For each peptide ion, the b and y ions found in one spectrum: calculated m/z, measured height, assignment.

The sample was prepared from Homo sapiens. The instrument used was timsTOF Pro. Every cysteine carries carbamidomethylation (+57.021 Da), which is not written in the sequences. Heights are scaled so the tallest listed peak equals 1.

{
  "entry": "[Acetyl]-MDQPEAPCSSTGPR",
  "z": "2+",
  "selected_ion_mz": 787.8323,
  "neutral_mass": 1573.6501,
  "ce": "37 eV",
  "peaks": [
  {"mass": 643.24, "int": 0.70, "assignment": "b5"},
  {"mass": 714.28, "int": 0.38, "assignment": "b6"},
  {"mass": 764.34, "int": 0.33, "assignment": "y7"},
  {"mass": 861.39, "int": 0.48, "assignment": "y8"},
  {"mass": 932.43, "int": 1.00, "assignment": "y9"},
  {"mass": 1158.52, "int": 0.62, "assignment": "y11"}
]
}

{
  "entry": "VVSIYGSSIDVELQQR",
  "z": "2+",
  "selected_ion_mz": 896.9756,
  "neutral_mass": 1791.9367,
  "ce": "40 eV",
  "peaks": [
  {"mass": 286.18, "int": 0.50, "assignment": "b3"},
  {"mass": 303.18, "int": 0.65, "assignment": "y2"},
  {"mass": 399.26, "int": 1.00, "assignment": "b4"},
  {"mass": 431.24, "int": 0.43, "assignment": "y3"},
  {"mass": 544.32, "int": 0.67, "assignment": "y4"},
  {"mass": 562.32, "int": 0.67, "assignment": "b5"},
  {"mass": 619.34, "int": 0.15, "assignment": "b6"},
  {"mass": 673.36, "int": 0.50, "assignment": "y5"},
  {"mass": 772.43, "int": 0.32, "assignment": "y6"},
  {"mass": 793.41, "int": 0.30, "assignment": "b8"},
  {"mass": 887.46, "int": 0.38, "assignment": "y7"},
  {"mass": 906.49, "int": 0.28, "assignment": "b9"},
  {"mass": 1000.54, "int": 0.27, "assignment": "y8"},
  {"mass": 1087.57, "int": 0.32, "assignment": "y9"},
  {"mass": 1174.61, "int": 0.23, "assignment": "y10"},
  {"mass": 1231.63, "int": 0.30, "assignment": "y11"},
  {"mass": 1249.63, "int": 0.13, "assignment": "b12"},
  {"mass": 1394.69, "int": 0.04, "assignment": "y12"},
  {"mass": 1594.81, "int": 0.56, "assignment": "y14"}
]
}

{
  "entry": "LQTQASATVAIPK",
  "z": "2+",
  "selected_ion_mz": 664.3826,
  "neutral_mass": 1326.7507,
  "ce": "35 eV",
  "peaks": [
  {"mass": 242.15, "int": 0.30, "assignment": "b2"},
  {"mass": 244.17, "int": 0.58, "assignment": "y2"},
  {"mass": 343.20, "int": 0.85, "assignment": "b3"},
  {"mass": 527.36, "int": 0.49, "assignment": "y5"},
  {"mass": 628.40, "int": 0.50, "assignment": "y6"},
  {"mass": 699.44, "int": 0.62, "assignment": "y7"},
  {"mass": 786.47, "int": 1.00, "assignment": "y8"},
  {"mass": 857.51, "int": 0.56, "assignment": "y9"},
  {"mass": 985.57, "int": 0.36, "assignment": "y10"},
  {"mass": 1086.62, "int": 0.58, "assignment": "y11"}
]
}

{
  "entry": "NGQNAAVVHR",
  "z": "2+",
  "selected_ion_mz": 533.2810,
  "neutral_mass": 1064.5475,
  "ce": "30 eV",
  "peaks": [
  {"mass": 411.25, "int": 0.78, "assignment": "y3"},
  {"mass": 510.31, "int": 0.71, "assignment": "y4"},
  {"mass": 581.35, "int": 0.16, "assignment": "y5"},
  {"mass": 652.39, "int": 0.64, "assignment": "y6"},
  {"mass": 766.43, "int": 1.00, "assignment": "y7"}
]
}

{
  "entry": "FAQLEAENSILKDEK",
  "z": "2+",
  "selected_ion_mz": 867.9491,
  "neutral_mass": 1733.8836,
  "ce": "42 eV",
  "peaks": [
  {"mass": 276.16, "int": 0.52, "assignment": "y2"},
  {"mass": 347.17, "int": 0.90, "assignment": "b3"},
  {"mass": 460.26, "int": 0.65, "assignment": "b4"},
  {"mass": 519.28, "int": 0.55, "assignment": "y4"},
  {"mass": 946.52, "int": 1.00, "assignment": "y8"},
  {"mass": 1146.60, "int": 0.26, "assignment": "y10"}
]
}

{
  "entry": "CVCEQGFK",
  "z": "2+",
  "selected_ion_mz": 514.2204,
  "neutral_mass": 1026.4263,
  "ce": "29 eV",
  "peaks": [
  {"mass": 351.20, "int": 0.40, "assignment": "y3"},
  {"mass": 420.14, "int": 1.00, "assignment": "b3"},
  {"mass": 479.26, "int": 0.36, "assignment": "y4"},
  {"mass": 608.30, "int": 0.53, "assignment": "y5"},
  {"mass": 768.33, "int": 0.60, "assignment": "y6"},
  {"mass": 867.40, "int": 0.30, "assignment": "y7"}
]
}

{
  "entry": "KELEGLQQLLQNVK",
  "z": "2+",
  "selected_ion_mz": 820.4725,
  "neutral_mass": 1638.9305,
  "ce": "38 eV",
  "peaks": [
  {"mass": 246.18, "int": 0.97, "assignment": "y2"},
  {"mass": 360.22, "int": 0.64, "assignment": "y3"},
  {"mass": 371.23, "int": 1.00, "assignment": "b3"},
  {"mass": 488.28, "int": 0.59, "assignment": "y4"},
  {"mass": 500.27, "int": 0.92, "assignment": "b4"},
  {"mass": 601.37, "int": 0.60, "assignment": "y5"},
  {"mass": 714.45, "int": 0.72, "assignment": "y6"},
  {"mass": 798.44, "int": 0.66, "assignment": "b7"},
  {"mass": 926.49, "int": 0.50, "assignment": "b8"},
  {"mass": 970.57, "int": 0.66, "assignment": "y8"},
  {"mass": 1039.58, "int": 0.68, "assignment": "b9"},
  {"mass": 1083.65, "int": 0.55, "assignment": "y9"},
  {"mass": 1140.67, "int": 0.70, "assignment": "y10"},
  {"mass": 1152.66, "int": 0.39, "assignment": "b10"},
  {"mass": 1269.72, "int": 0.15, "assignment": "y11"},
  {"mass": 1382.80, "int": 0.98, "assignment": "y12"},
  {"mass": 1511.84, "int": 0.20, "assignment": "y13"}
]
}

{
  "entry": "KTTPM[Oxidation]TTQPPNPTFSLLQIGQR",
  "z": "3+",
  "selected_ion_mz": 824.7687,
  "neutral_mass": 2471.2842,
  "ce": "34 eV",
  "peaks": [
  {"mass": 288.15, "int": 0.53, "assignment": "b5^2+"},
  {"mass": 303.18, "int": 0.22, "assignment": "y2"},
  {"mass": 428.25, "int": 0.41, "assignment": "b4"},
  {"mass": 453.22, "int": 1.00, "assignment": "b8^2+"},
  {"mass": 601.34, "int": 0.38, "assignment": "y5"},
  {"mass": 630.36, "int": 0.91, "assignment": "y11^2+"},
  {"mass": 655.82, "int": 0.80, "assignment": "b12^2+"},
  {"mass": 676.33, "int": 0.63, "assignment": "b6"},
  {"mass": 714.43, "int": 0.39, "assignment": "y6"},
  {"mass": 777.38, "int": 0.53, "assignment": "b7"},
  {"mass": 784.43, "int": 0.67, "assignment": "y14^2+"},
  {"mass": 823.40, "int": 0.81, "assignment": "b15^2+"},
  {"mass": 827.51, "int": 0.19, "assignment": "y7"},
  {"mass": 879.94, "int": 0.76, "assignment": "b16^2+"},
  {"mass": 905.44, "int": 0.93, "assignment": "b8"},
  {"mass": 914.54, "int": 0.57, "assignment": "y8"},
  {"mass": 936.48, "int": 0.29, "assignment": "b17^2+"},
  {"mass": 1061.61, "int": 0.49, "assignment": "y9"},
  {"mass": 1162.66, "int": 0.35, "assignment": "y10"},
  {"mass": 1213.59, "int": 0.22, "assignment": "b11"},
  {"mass": 1470.81, "int": 0.51, "assignment": "y13"}
]
}

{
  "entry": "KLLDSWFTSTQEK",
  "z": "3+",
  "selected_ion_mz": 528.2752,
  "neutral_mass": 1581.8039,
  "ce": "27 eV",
  "peaks": [
  {"mass": 372.21, "int": 0.31, "assignment": "b6^2+"},
  {"mass": 404.21, "int": 0.29, "assignment": "y3"},
  {"mass": 470.30, "int": 0.21, "assignment": "b4"},
  {"mass": 505.26, "int": 0.33, "assignment": "y4"},
  {"mass": 513.75, "int": 0.26, "assignment": "y8^2+"},
  {"mass": 557.33, "int": 0.08, "assignment": "b5"},
  {"mass": 592.29, "int": 0.39, "assignment": "y5"},
  {"mass": 693.34, "int": 1.00, "assignment": "y6"},
  {"mass": 743.41, "int": 0.55, "assignment": "b6"}
]
}

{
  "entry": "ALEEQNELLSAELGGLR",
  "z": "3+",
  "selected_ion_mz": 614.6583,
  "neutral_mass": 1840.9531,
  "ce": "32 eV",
  "peaks": [
  {"mass": 345.22, "int": 0.18, "assignment": "y3"},
  {"mass": 402.25, "int": 0.24, "assignment": "y4"},
  {"mass": 443.21, "int": 0.30, "assignment": "b4"},
  {"mass": 515.33, "int": 1.00, "assignment": "y5"},
  {"mass": 571.27, "int": 0.29, "assignment": "b5"},
  {"mass": 644.37, "int": 0.45, "assignment": "y6"},
  {"mass": 685.32, "int": 0.46, "assignment": "b6"},
  {"mass": 715.41, "int": 0.35, "assignment": "y7"},
  {"mass": 764.90, "int": 0.04, "assignment": "y14^2+"},
  {"mass": 802.44, "int": 0.74, "assignment": "y8"},
  {"mass": 814.36, "int": 0.45, "assignment": "b7"},
  {"mass": 915.53, "int": 0.17, "assignment": "y9"},
  {"mass": 1028.61, "int": 0.28, "assignment": "y10"},
  {"mass": 1157.65, "int": 0.37, "assignment": "y11"}
]
}

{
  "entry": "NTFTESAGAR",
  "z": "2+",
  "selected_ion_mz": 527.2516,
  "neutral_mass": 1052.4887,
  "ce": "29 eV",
  "peaks": [
  {"mass": 303.18, "int": 0.28, "assignment": "y3"},
  {"mass": 374.21, "int": 0.61, "assignment": "y4"},
  {"mass": 461.25, "int": 0.74, "assignment": "y5"},
  {"mass": 590.29, "int": 0.87, "assignment": "y6"},
  {"mass": 593.26, "int": 0.16, "assignment": "b5"},
  {"mass": 691.34, "int": 0.72, "assignment": "y7"},
  {"mass": 838.41, "int": 1.00, "assignment": "y8"},
  {"mass": 939.45, "int": 0.50, "assignment": "y9"}
]
}

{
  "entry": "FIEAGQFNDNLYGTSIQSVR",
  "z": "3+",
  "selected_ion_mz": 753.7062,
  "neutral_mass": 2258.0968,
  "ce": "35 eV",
  "peaks": [
  {"mass": 361.22, "int": 0.84, "assignment": "y3"},
  {"mass": 390.20, "int": 0.62, "assignment": "b3"},
  {"mass": 461.24, "int": 0.87, "assignment": "b4"},
  {"mass": 489.28, "int": 0.51, "assignment": "y4"},
  {"mass": 505.77, "int": 0.97, "assignment": "y9^2+"},
  {"mass": 602.36, "int": 0.54, "assignment": "y5"},
  {"mass": 646.32, "int": 0.94, "assignment": "b6"},
  {"mass": 689.39, "int": 0.64, "assignment": "y6"},
  {"mass": 790.44, "int": 0.71, "assignment": "y7"},
  {"mass": 793.39, "int": 0.39, "assignment": "b7"},
  {"mass": 847.46, "int": 1.00, "assignment": "y8"},
  {"mass": 907.43, "int": 0.70, "assignment": "b8"},
  {"mass": 1010.53, "int": 0.59, "assignment": "y9"},
  {"mass": 1022.46, "int": 0.61, "assignment": "b9"},
  {"mass": 1123.61, "int": 0.66, "assignment": "y10"},
  {"mass": 1249.58, "int": 0.59, "assignment": "b11"}
]
}

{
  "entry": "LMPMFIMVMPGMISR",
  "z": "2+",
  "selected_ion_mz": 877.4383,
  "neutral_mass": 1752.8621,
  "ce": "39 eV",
  "peaks": [
  {"mass": 375.24, "int": 0.41, "assignment": "y3"},
  {"mass": 473.23, "int": 0.67, "assignment": "b4"},
  {"mass": 506.28, "int": 0.30, "assignment": "y4"},
  {"mass": 563.30, "int": 0.35, "assignment": "y5"},
  {"mass": 620.29, "int": 0.64, "assignment": "b5"},
  {"mass": 660.35, "int": 0.72, "assignment": "y6"},
  {"mass": 733.38, "int": 0.28, "assignment": "b6"},
  {"mass": 791.39, "int": 0.33, "assignment": "y7"},
  {"mass": 864.42, "int": 0.46, "assignment": "b7"},
  {"mass": 890.46, "int": 1.00, "assignment": "y8"},
  {"mass": 963.49, "int": 0.56, "assignment": "b8"},
  {"mass": 1021.50, "int": 0.32, "assignment": "y9"},
  {"mass": 1134.58, "int": 0.94, "assignment": "y10"},
  {"mass": 1281.65, "int": 0.06, "assignment": "y11"}
]
}